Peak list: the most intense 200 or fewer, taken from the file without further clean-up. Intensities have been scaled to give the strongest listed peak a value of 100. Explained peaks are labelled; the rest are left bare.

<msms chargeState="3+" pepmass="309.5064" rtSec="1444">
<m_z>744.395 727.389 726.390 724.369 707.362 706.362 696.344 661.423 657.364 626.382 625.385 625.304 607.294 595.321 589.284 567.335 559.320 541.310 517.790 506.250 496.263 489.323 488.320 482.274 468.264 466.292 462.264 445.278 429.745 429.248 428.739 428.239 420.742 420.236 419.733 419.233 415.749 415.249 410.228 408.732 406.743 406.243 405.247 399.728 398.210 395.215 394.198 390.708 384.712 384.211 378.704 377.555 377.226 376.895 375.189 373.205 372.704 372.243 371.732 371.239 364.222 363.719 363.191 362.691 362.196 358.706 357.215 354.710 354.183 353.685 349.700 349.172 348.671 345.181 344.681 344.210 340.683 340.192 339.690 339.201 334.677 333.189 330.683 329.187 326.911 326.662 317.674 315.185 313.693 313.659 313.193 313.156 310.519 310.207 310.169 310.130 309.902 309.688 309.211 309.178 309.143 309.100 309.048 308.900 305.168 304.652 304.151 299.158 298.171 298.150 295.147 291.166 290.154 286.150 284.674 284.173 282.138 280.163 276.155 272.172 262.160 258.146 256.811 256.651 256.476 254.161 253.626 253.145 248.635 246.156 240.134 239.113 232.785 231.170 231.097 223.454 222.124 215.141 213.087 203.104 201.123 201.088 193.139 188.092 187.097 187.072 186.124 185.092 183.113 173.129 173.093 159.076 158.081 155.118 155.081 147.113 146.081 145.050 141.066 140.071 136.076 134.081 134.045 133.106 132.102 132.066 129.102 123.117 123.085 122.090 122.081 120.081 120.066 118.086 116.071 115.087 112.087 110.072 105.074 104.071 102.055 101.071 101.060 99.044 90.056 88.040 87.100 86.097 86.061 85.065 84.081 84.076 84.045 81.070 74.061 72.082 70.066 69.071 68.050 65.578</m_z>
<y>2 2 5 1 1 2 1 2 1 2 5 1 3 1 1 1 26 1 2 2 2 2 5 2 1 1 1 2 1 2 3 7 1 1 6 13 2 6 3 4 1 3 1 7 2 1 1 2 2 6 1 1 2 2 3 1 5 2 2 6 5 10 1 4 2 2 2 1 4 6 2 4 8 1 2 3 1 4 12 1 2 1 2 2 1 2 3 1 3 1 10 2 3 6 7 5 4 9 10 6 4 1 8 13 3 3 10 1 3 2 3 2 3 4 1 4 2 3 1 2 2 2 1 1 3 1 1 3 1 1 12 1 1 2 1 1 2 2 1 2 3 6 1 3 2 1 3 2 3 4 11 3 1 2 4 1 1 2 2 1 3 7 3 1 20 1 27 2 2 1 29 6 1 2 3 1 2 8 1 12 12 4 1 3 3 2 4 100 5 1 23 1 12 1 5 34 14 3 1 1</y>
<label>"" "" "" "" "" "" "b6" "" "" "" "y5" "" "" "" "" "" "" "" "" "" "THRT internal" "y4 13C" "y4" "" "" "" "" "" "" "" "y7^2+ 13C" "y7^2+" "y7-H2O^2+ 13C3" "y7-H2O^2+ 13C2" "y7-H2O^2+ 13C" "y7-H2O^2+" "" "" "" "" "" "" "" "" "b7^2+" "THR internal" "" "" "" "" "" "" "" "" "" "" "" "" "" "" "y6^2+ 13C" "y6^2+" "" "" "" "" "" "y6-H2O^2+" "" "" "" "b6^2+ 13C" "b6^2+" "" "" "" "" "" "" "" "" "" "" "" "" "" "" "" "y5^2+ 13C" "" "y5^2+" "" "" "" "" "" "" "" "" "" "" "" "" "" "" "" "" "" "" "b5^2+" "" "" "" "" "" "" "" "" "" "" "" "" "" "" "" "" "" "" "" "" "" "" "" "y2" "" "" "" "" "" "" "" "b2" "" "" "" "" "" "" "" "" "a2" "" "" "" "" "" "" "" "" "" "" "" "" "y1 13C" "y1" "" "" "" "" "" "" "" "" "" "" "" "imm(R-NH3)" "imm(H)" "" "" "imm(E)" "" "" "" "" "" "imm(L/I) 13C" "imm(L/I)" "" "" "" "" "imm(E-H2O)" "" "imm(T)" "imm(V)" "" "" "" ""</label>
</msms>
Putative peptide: AETHRTVL - 99%
Modifications: none
Chemical formula: C39H67N13O13
Monoisotopic mass: 925.4981 Da
Mass error: -0.8 ppm
Bonds covered: 7 of 7
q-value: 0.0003
Taxon: Homo sapiens
Observed mass: 925.497 Da

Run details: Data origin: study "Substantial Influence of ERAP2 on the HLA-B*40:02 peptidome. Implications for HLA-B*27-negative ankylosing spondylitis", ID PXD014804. Sample: Homo sapiens. Experimental condition: strain: HMy2.C1R transfected with HLA-B*40:02; material: B lymphoblastoid cells; extract: HLA class I-bound peptides (W6/32 immunoaffinity, acid elution). The peptides went into the measurement without being digested by a protease. Acquisition: HCD on Q Exactive.